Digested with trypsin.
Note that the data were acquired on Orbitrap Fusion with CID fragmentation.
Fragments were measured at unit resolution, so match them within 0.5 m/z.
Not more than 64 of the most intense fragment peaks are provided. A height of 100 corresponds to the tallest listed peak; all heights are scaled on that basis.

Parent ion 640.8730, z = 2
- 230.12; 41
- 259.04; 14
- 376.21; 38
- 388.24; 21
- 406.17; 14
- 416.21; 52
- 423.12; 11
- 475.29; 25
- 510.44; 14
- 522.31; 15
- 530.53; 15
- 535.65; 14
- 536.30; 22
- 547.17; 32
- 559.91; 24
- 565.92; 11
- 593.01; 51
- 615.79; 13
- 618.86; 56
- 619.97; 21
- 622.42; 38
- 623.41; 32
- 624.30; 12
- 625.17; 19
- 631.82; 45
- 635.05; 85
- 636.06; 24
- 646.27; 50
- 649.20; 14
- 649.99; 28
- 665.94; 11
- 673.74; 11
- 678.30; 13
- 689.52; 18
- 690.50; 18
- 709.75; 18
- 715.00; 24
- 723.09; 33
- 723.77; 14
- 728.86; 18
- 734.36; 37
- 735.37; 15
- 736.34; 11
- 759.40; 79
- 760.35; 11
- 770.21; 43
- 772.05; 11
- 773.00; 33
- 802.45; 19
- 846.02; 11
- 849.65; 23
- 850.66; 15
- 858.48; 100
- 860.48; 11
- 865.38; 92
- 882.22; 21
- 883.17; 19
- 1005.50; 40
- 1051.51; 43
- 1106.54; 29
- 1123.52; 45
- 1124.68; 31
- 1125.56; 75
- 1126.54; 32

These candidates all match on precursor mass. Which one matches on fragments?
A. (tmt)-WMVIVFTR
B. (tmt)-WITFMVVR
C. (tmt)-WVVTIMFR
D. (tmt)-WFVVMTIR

A, which is (tmt)-WMVIVFTR. Matches (b and y ions) = 12 for A, 3 for B, 5 for C and 4 for D.

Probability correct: 99%
Assigned peaks: 423.12 is y3, 522.31 is y4, 734.36 is y6, 865.38 is y7, 416.21 is b1, 547.17 is b2, 646.27 is b3, 759.40 is b4, 858.48 is b5, 1005.50 is b6, 1106.54 is b7, 259.04 is y2-NH3, 406.17 is y3-NH3, 388.24 is a1, 631.82 is precursor-H2O++, 735.37 is y6 iso1, 760.35 is b4 iso1